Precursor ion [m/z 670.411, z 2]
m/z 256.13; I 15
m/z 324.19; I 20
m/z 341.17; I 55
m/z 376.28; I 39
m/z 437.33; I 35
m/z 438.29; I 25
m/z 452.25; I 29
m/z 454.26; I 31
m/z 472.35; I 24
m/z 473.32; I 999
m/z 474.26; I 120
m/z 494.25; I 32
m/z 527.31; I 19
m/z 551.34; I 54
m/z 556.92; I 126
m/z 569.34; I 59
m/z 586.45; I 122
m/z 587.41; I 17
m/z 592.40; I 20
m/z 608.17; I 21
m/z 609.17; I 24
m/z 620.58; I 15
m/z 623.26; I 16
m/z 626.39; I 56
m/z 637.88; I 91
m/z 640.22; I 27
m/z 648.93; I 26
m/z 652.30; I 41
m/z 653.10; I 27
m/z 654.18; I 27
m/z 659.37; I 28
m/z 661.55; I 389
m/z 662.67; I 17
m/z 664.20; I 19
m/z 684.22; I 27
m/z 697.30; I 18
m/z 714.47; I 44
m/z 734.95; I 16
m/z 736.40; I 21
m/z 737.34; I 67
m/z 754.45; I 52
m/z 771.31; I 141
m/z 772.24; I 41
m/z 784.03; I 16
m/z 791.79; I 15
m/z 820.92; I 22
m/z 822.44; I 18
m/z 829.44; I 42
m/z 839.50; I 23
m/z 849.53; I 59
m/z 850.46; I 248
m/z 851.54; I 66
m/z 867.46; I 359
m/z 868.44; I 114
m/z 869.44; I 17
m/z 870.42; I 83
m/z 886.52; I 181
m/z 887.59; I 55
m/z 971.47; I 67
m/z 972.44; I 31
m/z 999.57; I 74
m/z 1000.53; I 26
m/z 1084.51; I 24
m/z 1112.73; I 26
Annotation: 376.28 is y1, 473.32 is y2, 586.45 is y3, 714.47 is y4, 829.44 is y5, 886.52 is y6, 999.57 is y7, 1112.73 is y8, 556.92 is y8^2, 341.17 is b3, 454.26 is b4, 626.39 is b6, 754.45 is b7, 867.46 is b8, 569.34 is y3-NH3, 324.19 is b3-NH3, 437.33 is b4-NH3, 494.25 is b5-NH3, 736.40 is b7-H2O, 737.34 is b7-NH3, 849.53 is b8-H2O, 850.46 is b8-NH3, 839.50 is a8, 661.55 is prec-H2O^2, 474.26 is y2 isotope, 587.41 is y3 isotope, 851.54 is b8-NH3 isotope, 868.44 is b8 isotope, 887.59 is y6 isotope, 1000.53 is y7 isotope
Match: QVLLGDQIPK(+229.16)
Estimated confidence: almost certain
PTMs: a TMT 6/10/11-plex tag on K10; Chemical formula: C58[13C]4H107N14[15N]O17; Monoisotopic mass: 1338.8074 Da; Matched intensity: 76%; Backbone bonds with an ion: 8 of 9; Organism: Homo sapiens; Order not shown by the fragments: Q1-V2

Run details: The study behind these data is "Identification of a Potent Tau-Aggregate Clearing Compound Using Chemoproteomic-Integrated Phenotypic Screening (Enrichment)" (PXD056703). The sample was sourced from Homo sapiens. Digest: trypsin. These are CID spectra acquired on Orbitrap Fusion Lumos. Expect fragment mass errors of up to 0.5 m/z.